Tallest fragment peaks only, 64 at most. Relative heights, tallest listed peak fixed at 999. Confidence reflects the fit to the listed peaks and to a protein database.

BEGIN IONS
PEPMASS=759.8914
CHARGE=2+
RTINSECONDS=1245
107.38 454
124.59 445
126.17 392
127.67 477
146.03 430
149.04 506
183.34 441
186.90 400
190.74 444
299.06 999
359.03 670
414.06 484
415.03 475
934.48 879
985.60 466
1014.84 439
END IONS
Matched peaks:
  934.48 y9
Sequence: NNKDITSEADVKGK
Confidence: 0.60
Lower-ranked matches: anything else, probability 0.40

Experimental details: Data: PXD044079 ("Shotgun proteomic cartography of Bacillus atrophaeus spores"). The specimen is from Bacillus atrophaeus ATCC 9372. The sample: strain: ATCC 9372; material: spores; extract: SDS-PAGE single band, trypsin digest. The digesting enzyme was trypsin. MS used: Q Exactive HF.